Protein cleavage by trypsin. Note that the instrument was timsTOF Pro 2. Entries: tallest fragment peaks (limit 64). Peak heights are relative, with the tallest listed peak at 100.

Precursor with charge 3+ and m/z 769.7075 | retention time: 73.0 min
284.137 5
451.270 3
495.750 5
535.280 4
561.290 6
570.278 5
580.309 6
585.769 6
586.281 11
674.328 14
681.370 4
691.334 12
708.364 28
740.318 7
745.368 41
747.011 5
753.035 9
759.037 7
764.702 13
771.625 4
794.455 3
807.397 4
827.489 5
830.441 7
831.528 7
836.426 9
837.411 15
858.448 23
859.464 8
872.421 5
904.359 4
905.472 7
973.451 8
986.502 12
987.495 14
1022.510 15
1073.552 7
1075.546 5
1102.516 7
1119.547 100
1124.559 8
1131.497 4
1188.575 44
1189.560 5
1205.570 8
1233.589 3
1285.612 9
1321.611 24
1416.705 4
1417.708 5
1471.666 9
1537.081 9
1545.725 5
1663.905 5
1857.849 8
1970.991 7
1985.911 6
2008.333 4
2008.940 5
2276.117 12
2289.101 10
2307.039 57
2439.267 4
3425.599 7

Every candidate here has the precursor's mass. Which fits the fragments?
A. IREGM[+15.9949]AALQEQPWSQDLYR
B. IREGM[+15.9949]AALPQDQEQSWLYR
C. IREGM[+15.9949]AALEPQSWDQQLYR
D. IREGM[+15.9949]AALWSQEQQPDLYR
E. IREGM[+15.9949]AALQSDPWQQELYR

Candidate E, IREGM[+15.9949]AALQSDPWQQELYR.

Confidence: almost certain
Assignments:
ion	m/z
y3	451.27
y4	580.31
y5	708.36
y6	836.43
y7	1022.51
y8	1119.55
y10	1321.61
b6	674.33
b7	745.37
b8	858.45
b9	986.50
b10	1073.55
b11	1188.58
b12	1285.61
y5-NH3	691.33
y8-NH3	1102.52
y12-NH3	1545.73
b7-CH4SO	681.37
b8-CH4SO	794.46
b11-NH3^2+	586.28
internal PW	284.14